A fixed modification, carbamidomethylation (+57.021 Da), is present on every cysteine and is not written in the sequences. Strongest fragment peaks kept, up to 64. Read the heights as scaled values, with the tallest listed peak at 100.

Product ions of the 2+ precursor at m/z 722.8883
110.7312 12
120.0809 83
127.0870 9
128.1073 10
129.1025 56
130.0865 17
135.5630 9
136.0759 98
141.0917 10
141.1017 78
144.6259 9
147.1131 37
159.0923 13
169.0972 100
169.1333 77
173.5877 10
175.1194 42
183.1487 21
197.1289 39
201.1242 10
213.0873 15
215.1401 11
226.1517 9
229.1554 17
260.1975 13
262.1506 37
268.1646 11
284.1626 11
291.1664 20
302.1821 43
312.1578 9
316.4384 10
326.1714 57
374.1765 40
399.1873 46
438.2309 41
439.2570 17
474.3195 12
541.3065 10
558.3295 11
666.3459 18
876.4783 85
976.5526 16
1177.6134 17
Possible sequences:
1. APVSDVPIDLFSGK (very high, 99%)
Elemental formula: C66H105N15O21; Calculated monoisotopic mass: 1443.7609 Da; Bond coverage: 7 of 13; Measured neutral mass: 1443.762 Da; Residues whose order the peaks leave open: A1-P2, S4-V6, I8-L10, S12-G13
Assignments:
169.0972,b2
876.4783,y8
120.0809,Imm-F
141.1017,a2
326.1714,PID internal
129.1025,y1-H2O
399.1873,PVSD internal
438.2309,y4
147.1131,y1
291.1664,y3
666.3459,b7
130.0865,y1-NH3
439.2570,PIDL internal
1177.6134,y11
268.1646,b3
284.1626,PVS internal
312.1578,DVP internal

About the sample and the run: Source species: Phaeodactylum tricornutum. Sample details: strain: Pt1 CCMP2561; material: cells; time: 7 days. Digestion: trypsin. MS instrument: Q Exactive HF | fragmentation: HCD.